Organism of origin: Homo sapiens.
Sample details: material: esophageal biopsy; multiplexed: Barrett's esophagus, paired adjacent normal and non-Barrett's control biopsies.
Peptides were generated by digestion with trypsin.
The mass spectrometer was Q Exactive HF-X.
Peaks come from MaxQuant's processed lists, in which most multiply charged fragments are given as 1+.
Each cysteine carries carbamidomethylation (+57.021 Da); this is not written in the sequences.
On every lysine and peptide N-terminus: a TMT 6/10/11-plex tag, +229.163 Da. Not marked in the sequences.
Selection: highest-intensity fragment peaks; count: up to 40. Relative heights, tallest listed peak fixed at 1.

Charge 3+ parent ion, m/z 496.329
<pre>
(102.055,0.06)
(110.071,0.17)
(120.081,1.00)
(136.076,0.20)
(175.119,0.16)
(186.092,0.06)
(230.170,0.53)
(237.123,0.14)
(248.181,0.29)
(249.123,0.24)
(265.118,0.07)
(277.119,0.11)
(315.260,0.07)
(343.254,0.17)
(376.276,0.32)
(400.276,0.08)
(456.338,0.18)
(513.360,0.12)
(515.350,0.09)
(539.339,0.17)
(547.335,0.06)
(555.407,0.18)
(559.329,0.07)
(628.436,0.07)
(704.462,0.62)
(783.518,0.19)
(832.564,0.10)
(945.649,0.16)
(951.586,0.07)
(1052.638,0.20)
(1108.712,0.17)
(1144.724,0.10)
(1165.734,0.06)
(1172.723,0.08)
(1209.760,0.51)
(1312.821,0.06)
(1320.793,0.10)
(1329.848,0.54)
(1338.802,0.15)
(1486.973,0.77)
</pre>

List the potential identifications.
{"LLVLDATKR": "confident"}

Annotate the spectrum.
175.119	y1
230.170	intact tag
315.260	a1
343.254	b1
456.338	b2
515.350	y2-17
555.407	b3
704.462	y4
783.518	b5
1144.724	y8
1486.973	p

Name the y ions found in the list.
y1, y4 and y8.

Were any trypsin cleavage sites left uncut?
n = 1; after K8.

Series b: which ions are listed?
b1, b2, b3 and b5.

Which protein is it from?
3-phosphoinositide-dependent protein kinase 1 (PDPK1, O15530), residues 316 to 324; it is shared, with other genes numbering 1.